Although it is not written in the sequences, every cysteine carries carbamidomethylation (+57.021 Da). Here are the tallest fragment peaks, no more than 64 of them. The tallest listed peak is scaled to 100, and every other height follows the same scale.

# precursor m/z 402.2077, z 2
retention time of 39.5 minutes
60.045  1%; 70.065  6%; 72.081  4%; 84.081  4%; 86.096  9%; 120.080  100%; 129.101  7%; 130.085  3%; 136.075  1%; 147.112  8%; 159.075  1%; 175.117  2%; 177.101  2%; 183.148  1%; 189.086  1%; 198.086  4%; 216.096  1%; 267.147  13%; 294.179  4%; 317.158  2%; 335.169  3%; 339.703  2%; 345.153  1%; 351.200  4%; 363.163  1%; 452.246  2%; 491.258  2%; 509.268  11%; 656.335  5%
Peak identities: 147.112 is y1 +K, 294.179 is y2 +F, 351.200 is y3 +G, 452.246 is y4 +T, 509.268 is y5 +G, 656.335 is y6 +F, 129.101 is y1-H2O, 130.085 is y1-NH3, 491.258 is y5-H2O, 267.147 is a2, 159.075 is int. GT, 198.086 is int. GTG-H2O, 216.096 is int. GTG, 363.163 is int. FGTG, 84.081 is immonium K-NH3, 120.080 is immonium F
Top candidate: FFGTGFK
Assignment confidence: 99%
Monoisotopic mass: 802.4014 Da
Precursor error: -0.7 ppm
Matched intensity: 83%
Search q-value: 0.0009
Protein match: Rubredoxin-like domain-containing protein (PHATRDRAFT_50464, B7GE71)
Residues: 460-466
Taxon: Phaeodactylum tricornutum

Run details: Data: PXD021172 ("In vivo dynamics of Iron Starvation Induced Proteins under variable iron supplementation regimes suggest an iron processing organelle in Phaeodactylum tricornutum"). The analysed material came from Phaeodactylum tricornutum. Sample conditions: material: cells. The protease used was trypsin. Which instrument? Q Exactive Plus.